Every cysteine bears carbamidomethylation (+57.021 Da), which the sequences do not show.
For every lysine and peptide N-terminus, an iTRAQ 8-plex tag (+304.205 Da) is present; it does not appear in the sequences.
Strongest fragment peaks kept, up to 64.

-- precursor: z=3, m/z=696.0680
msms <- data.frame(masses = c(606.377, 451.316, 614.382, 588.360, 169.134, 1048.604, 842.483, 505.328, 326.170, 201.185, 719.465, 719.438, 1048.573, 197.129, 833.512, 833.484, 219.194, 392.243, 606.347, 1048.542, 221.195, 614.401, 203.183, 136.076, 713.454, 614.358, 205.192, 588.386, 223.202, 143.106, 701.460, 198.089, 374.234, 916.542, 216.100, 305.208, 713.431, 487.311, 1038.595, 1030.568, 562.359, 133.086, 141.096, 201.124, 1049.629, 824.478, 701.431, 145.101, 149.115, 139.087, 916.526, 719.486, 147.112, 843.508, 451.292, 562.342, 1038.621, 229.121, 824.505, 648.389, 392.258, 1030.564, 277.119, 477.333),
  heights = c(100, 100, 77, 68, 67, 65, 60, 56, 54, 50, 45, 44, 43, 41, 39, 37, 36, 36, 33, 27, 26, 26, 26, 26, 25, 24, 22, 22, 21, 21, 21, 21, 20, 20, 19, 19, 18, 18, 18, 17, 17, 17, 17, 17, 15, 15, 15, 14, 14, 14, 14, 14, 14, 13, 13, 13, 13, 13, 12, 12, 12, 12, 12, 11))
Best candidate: SLTINTNPVEVYK
Match confidence: 0.99
Modified residues: only the fixed ones
Formula: C80[13C]14H156N22[15N]2O28
Calculated monoisotopic mass: 2085.1931 Da
Precursor mass error: -5.2 ppm
Matched intensity: 57%
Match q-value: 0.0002
Protein's organism: Felis catus
Order not fixed by the main ion series: T6-N7, P8-V9
Interpreted peaks: 136.076 imm. Y | 169.134 internal PV-28 | 197.129 internal PV | 198.089 internal NT-18 | 201.124 internal VE-28 | 216.100 internal NT | 229.121 internal VE | 326.170 internal PVE | 392.243 b1 | 451.316 y1 | 477.333 a2 | 487.311 b2-18 | 505.328 b2 | 588.360 b3-18 | 606.377 b3 | 614.382 y2 | 701.460 b4-18 | 713.454 y3 | 719.465 b4 | 824.478 y4-18 | 833.512 b5 | 842.483 y4 | 916.542 b6-18 | 1030.568 b7-18 | 1038.621 y6 | 1048.604 b7

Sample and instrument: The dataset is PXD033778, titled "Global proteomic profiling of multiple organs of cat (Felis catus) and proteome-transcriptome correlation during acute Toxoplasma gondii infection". Source organism: Felis catus. Enzyme used for proteolysis: trypsin. The measurements were made on TripleTOF 5600.